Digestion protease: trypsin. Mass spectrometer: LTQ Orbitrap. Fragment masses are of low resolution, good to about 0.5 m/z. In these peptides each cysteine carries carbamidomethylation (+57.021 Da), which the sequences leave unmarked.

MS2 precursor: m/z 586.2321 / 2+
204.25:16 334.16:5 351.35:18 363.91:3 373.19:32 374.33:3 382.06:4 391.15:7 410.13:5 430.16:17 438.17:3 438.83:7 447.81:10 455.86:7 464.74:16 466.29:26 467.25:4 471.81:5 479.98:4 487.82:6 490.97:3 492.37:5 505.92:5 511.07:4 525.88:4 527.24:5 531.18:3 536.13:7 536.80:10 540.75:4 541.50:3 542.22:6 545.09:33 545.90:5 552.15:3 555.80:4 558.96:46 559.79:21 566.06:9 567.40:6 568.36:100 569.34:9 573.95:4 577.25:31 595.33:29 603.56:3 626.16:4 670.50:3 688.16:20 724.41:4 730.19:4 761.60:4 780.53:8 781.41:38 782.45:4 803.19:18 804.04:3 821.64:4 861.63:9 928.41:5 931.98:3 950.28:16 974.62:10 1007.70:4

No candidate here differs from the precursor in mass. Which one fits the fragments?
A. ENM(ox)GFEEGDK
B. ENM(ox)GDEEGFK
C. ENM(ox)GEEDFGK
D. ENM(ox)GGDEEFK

Option C.

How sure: very high
Fragment annotation:
204.25,y(2)
334.16,y(3)-NH3
351.35,y(3)
373.19,b(3)-H2O
374.33,b(3)-H2O isotope
391.15,b(3)
430.16,b(4)-H2O
464.74,y(8)^2+
466.29,y(4)
467.25,y(4) isotope
595.33,y(5)
724.41,y(6)
781.41,y(7)
782.45,y(7) isotope
928.41,y(8)
950.28,b(8)-H2O